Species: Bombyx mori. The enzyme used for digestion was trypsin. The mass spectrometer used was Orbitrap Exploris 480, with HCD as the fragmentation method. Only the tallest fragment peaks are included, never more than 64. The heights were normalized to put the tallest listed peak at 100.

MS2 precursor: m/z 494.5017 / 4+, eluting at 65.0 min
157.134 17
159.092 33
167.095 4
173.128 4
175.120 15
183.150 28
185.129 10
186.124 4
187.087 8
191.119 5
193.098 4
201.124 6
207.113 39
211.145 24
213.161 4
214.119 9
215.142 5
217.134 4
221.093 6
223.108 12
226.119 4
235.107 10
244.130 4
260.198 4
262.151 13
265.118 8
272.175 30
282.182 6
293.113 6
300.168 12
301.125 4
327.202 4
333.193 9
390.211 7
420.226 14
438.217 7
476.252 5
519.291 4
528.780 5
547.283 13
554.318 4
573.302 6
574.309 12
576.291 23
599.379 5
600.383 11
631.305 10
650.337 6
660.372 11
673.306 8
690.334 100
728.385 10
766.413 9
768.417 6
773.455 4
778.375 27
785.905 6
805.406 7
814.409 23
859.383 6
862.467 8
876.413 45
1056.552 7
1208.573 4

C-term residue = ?
Residue: lysine (K).

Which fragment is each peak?
a2 = 157.134 | immonium W = 159.092 | b2 = 185.129 | y2 = 333.193 | y3 = 420.226 | y4 = 519.291 | y8²⁺ = 528.780 | y10²⁺ = 650.337 | y12²⁺ = 728.385 | y13²⁺ = 785.905 | y14-H2O²⁺ = 805.406 | y14²⁺ = 814.409 | y7 = 862.467 | y8 = 1056.552

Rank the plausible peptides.
IAYGDGVDKH[Carbamidomethyl]TELVSWK
Est. probability: 0.85
Competing matches: anything else (prob. 0.15)

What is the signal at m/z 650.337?
Identity of m/z 650.337: y10²⁺ - the last 10 residues (DKHTELVSWK), charge 2+.

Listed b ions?
b2.